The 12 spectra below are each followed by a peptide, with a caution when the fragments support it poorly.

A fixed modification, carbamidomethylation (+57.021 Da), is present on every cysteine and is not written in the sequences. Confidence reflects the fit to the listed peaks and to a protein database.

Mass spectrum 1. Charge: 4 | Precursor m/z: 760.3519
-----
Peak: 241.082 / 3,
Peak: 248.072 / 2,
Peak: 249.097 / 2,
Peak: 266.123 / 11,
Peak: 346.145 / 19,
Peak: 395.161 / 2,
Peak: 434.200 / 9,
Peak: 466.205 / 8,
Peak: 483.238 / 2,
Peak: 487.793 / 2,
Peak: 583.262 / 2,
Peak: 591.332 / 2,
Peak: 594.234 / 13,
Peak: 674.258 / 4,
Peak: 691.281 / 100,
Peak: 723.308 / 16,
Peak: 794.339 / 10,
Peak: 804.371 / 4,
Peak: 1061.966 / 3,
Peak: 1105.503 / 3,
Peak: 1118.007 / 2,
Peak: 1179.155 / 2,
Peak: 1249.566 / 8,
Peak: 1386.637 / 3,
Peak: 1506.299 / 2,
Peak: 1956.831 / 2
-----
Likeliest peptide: HQEAQEACSSQGLILHGSGMLLPCGSDR (confidence 0.90)
Modifications: only the fixed ones
Matched intensity: 92%
Bond coverage: 12 of 27
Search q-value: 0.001
Taxon: Homo sapiens
Precursor neutral mass: 3037.378 Da
Peak annotations: 248.072 CS internal, 249.097 b2-NH3, 266.123 b2, 346.145 y6++, 395.161 b3, 434.200 y4, 466.205 b4, 594.234 y5, 674.258 y6-NH3, 691.281 y6, 723.308 b6, 794.339 b7, 804.371 y7, 1105.503 y10, 1118.007 b21++, 1249.566 y12, 1386.637 y13

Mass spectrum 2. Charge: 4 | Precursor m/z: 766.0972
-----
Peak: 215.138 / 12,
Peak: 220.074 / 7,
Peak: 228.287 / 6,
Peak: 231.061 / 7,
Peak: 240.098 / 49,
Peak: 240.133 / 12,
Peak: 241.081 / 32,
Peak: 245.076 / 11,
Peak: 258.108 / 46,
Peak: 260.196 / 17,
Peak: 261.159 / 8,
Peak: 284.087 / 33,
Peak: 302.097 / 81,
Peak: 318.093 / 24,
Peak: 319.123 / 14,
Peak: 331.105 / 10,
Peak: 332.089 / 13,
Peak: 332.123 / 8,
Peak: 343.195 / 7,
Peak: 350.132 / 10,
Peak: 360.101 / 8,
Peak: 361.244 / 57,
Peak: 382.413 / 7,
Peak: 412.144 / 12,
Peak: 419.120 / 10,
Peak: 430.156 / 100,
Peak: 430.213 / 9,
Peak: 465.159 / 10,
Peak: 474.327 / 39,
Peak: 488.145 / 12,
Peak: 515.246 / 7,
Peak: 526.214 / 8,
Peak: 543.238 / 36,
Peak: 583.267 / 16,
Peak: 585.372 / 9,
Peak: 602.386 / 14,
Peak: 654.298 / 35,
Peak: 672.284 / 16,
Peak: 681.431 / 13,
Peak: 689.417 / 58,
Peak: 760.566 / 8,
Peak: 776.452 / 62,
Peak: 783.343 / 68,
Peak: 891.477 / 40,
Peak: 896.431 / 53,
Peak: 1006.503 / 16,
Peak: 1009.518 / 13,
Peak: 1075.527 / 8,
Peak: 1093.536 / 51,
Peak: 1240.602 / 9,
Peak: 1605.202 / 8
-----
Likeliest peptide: DGEQIEQEEDDEKYIFSDDSSQLTIK (confidence 0.99)
Modifications: none
Matched intensity: 71%
Bond coverage: 14 of 25
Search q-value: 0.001
Taxon: Homo sapiens
Precursor neutral mass: 3060.360 Da
Peak annotations: 215.138 LT internal, 231.061 DD internal, 240.098 EQ-H2O internal, 245.076 ED internal, 258.108 EQ internal, 260.196 y2, 261.159 IF internal, 284.087 b3-H2O, 302.097 b3, 318.093 SDD internal, 332.123 FSD-H2O internal, 343.195 QLT internal, 350.132 FSD internal, 360.101 EDD internal, 361.244 y3, 412.144 b4-H2O, 430.156 b4, 465.159 FSDD internal, 474.327 y4, 515.246 a5, 526.214 b5-NH3, 543.238 b5, 602.386 y5, 672.284 b6, 689.417 y6, 776.452 y7, 891.477 y8, 1006.503 y9, 1075.527 y10-H2O, 1093.536 y10, 1240.602 y11

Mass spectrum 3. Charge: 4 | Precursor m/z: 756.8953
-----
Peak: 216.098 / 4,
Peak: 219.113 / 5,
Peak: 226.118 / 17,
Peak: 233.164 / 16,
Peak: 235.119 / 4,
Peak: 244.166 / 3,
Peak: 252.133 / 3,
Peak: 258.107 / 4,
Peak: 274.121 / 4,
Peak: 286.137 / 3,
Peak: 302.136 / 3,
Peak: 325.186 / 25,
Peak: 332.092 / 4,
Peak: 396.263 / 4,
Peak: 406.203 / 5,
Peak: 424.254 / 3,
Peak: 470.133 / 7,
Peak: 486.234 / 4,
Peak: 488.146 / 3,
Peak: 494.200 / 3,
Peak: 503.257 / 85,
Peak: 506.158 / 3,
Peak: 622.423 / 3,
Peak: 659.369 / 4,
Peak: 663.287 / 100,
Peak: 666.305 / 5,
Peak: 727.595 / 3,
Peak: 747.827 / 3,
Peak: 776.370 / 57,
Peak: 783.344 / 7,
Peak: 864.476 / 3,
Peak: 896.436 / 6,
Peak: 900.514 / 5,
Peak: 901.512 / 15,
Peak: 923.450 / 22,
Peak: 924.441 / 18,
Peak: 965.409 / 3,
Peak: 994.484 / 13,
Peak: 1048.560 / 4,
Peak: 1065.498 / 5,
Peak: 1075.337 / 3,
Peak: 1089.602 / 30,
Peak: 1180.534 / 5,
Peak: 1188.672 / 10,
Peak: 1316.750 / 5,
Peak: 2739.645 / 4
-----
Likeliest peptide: RLEKEVGTPHGIILDSVDAAFICPGSSR (confidence 0.90)
Modifications: only the fixed ones
Matched intensity: 60%
Bond coverage: 9 of 27
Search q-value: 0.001
Taxon: Homo sapiens
Precursor neutral mass: 3023.552 Da
Peak annotations: 219.113 AF internal, 235.119 PH internal, 252.133 y5++, 258.107 DAA internal, 274.121 IC internal, 302.136 DSV internal, 406.203 y4, 486.234 y5-NH3, 503.257 y5, 659.369 b12++, 663.287 y6, 776.370 y7, 864.476 b16-H2O++, 923.450 y8, 994.484 y9, 1065.498 y10, 1180.534 y11

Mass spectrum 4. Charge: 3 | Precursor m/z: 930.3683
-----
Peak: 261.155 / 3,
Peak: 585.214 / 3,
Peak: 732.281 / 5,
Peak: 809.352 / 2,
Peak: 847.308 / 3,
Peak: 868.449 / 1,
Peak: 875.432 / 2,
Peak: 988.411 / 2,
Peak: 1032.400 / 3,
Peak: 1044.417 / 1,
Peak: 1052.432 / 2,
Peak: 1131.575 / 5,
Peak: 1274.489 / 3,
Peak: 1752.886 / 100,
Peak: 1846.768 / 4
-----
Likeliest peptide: unassigned
Precursor neutral mass: 2788.083 Da

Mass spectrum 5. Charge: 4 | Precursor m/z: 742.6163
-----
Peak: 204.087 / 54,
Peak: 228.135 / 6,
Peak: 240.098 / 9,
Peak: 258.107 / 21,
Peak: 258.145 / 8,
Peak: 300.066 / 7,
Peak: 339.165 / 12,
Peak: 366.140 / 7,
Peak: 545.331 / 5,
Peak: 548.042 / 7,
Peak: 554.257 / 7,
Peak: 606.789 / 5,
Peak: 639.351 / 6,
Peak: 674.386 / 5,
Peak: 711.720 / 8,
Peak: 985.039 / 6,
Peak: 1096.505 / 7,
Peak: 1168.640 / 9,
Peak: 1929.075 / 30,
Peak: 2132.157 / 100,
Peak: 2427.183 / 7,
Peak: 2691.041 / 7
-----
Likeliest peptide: no confident match
Precursor neutral mass: 2966.436 Da

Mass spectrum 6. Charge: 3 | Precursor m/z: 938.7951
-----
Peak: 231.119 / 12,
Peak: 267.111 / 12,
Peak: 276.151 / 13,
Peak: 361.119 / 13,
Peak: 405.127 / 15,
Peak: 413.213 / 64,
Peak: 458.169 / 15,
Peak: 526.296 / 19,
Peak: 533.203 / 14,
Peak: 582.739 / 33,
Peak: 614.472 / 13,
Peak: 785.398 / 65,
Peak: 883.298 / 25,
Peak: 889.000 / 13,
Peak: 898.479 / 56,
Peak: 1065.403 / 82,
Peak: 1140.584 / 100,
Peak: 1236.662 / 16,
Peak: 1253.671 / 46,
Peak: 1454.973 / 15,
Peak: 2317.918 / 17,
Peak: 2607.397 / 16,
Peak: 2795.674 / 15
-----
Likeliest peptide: unknown
Precursor neutral mass: 2813.363 Da

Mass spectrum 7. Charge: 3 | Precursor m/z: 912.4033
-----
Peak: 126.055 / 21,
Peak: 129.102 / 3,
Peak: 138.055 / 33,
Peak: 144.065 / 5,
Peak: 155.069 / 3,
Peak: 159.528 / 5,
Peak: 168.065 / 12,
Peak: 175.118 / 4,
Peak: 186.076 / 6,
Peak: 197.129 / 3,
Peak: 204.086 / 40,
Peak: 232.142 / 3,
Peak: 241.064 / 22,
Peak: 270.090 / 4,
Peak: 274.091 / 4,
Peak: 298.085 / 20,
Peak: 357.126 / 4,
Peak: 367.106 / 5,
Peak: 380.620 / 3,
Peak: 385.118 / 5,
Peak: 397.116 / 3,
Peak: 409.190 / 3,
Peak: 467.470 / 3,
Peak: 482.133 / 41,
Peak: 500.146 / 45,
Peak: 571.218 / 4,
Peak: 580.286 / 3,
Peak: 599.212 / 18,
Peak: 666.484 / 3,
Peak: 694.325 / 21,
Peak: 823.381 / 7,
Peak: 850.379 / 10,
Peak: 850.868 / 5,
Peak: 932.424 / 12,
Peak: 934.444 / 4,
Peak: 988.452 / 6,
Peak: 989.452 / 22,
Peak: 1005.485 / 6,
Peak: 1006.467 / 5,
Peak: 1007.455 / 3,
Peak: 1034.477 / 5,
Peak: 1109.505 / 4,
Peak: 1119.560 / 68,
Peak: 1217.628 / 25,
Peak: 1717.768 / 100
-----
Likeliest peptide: none found
Precursor neutral mass: 2734.188 Da

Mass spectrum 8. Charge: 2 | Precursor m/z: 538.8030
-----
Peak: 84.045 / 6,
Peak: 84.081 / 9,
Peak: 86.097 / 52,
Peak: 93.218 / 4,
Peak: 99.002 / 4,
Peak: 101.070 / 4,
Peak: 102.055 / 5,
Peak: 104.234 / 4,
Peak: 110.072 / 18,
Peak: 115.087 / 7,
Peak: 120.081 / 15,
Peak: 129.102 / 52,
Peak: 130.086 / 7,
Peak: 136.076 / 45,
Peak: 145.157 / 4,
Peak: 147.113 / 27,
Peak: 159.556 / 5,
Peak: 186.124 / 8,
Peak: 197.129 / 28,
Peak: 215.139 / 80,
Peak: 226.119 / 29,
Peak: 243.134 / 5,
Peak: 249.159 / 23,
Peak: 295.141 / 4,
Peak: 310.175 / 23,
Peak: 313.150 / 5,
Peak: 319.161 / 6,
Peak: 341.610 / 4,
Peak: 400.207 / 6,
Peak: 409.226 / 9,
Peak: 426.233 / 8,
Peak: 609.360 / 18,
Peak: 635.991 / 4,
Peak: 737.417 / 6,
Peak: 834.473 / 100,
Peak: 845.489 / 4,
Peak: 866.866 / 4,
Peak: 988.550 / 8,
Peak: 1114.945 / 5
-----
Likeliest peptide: ELPQSIVYK (confidence 0.85); or something else (confidence 0.15)
Modifications: none
Matched intensity: 75%
Bond coverage: 5 of 8
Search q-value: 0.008
Taxon: Homo sapiens
Precursor neutral mass: 1075.591 Da
Peak annotations: 84.045 imm E-H2O, 84.081 imm K-NH3, 86.097 imm L/I, 101.070 imm Q, 102.055 a1, 129.102 y1-H2O, 130.086 y1-NH3, 136.076 imm Y, 147.113 y1, 215.139 a2, 226.119 PQ internal, 243.134 b2, 295.141 PQS-H2O internal, 310.175 y2, 313.150 PQS internal, 409.226 y7-NH3++, 426.233 LPQS internal, 609.360 y5, 737.417 y6, 834.473 y7

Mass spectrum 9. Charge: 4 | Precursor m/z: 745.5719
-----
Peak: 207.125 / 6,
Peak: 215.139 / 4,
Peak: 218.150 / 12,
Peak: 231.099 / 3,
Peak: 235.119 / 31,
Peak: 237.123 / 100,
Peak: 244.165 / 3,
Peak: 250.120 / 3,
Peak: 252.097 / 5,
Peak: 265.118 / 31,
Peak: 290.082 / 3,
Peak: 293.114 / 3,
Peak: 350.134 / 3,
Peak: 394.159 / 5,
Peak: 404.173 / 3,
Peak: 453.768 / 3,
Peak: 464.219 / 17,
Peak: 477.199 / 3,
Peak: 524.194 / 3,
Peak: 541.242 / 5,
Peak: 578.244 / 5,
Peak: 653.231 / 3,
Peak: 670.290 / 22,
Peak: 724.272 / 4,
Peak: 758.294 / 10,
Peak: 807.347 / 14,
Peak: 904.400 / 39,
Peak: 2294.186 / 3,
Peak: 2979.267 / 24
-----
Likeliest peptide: TVCTYWEDFHSCTVTALTDCQEGAK (confidence 0.60); or something else (confidence 0.40)
Precursor neutral mass: 2978.258 Da
Peak annotations: 218.150 y2, 404.173 y7++, 2979.267 prec

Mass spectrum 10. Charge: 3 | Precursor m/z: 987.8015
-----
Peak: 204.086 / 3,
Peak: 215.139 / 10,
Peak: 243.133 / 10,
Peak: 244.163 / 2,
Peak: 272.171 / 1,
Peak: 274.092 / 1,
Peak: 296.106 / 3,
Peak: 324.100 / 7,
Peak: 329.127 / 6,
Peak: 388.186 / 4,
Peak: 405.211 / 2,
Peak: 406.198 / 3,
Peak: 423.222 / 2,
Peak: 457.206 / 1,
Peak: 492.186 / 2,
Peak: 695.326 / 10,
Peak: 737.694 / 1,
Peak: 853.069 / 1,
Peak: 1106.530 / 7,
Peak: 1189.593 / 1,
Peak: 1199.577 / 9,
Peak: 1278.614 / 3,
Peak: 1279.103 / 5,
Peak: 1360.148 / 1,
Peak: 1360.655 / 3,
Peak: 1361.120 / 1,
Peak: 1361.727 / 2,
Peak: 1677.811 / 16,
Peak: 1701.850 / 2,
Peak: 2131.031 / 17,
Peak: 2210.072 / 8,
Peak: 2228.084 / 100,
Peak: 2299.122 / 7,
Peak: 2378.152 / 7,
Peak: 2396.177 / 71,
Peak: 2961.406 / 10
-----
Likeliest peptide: EIYCPAPPQIDNGIIQGERDHYGYR (confidence 0.90)
Modifications: only the fixed ones
Matched intensity: 87%
Bond coverage: 8 of 24
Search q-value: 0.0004
Taxon: Homo sapiens
Precursor neutral mass: 2960.383 Da
Peak annotations: 215.139 a2, 243.133 b2, 296.106 YC-CO internal, 324.100 YC internal, 329.127 CPA internal, 388.186 b3-H2O, 406.198 b3, 695.326 y5, 1189.593 y21-H2O++, 1278.614 y22++, 1360.148 y23++, 1360.655 y23++ isotope, 1677.811 y14, 2131.031 y18, 2210.072 y19-H2O, 2228.084 y19, 2299.122 y20, 2378.152 y21-H2O, 2396.177 y21, 2961.406 prec

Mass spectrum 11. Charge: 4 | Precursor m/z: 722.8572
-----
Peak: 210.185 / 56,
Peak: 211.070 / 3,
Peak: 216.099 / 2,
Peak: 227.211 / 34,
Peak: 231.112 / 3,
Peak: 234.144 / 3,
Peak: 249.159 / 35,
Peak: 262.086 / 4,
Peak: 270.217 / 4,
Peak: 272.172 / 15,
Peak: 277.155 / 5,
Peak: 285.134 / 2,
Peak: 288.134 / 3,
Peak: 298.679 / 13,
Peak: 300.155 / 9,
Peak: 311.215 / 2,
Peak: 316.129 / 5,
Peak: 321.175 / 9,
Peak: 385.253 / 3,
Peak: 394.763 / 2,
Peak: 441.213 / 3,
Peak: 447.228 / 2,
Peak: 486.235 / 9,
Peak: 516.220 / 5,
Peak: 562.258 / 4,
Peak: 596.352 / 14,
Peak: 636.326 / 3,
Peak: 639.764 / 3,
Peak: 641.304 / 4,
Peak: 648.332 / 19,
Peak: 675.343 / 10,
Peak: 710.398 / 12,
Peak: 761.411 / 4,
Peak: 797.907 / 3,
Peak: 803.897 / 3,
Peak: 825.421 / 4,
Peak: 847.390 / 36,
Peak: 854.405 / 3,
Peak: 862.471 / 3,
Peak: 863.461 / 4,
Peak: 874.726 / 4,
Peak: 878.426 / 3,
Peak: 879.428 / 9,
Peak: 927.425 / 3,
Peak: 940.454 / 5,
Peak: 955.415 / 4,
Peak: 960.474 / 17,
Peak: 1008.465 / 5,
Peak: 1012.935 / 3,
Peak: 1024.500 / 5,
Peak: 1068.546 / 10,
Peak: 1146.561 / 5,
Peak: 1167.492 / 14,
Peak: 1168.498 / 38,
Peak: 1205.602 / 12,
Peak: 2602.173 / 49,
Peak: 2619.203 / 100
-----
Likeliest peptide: no peptide assigned
Precursor neutral mass: 2887.400 Da

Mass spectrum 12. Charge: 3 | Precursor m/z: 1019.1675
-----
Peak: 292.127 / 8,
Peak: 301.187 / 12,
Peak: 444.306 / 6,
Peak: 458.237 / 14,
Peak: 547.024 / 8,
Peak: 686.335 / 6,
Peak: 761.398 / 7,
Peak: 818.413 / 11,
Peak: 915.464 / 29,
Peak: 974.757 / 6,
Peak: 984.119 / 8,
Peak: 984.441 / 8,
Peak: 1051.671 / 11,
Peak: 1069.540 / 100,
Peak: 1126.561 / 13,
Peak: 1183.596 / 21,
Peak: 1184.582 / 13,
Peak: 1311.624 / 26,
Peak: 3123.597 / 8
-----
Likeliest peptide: ELEQVCNPIISGLYQGAGGPGPGGFGAQGPK (confidence 0.90)
Modifications: only the fixed ones
Matched intensity: 62%
Bond coverage: 6 of 30
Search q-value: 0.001
Taxon: Homo sapiens
Precursor neutral mass: 3054.481 Da
Peak annotations: 292.127 YQ internal, 301.187 y3, 458.237 y10++, 761.398 y8, 818.413 y9, 915.464 y10, 1069.540 y12, 1126.561 y13

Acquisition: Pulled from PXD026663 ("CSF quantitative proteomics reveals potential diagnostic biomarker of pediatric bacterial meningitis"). Organism of origin: Homo sapiens. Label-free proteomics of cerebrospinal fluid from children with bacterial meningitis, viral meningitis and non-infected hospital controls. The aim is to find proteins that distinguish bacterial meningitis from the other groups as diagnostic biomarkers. Digest: trypsin. MS/MS acquired on Q Exactive. Note that fragments of known charge are reported as if singly charged.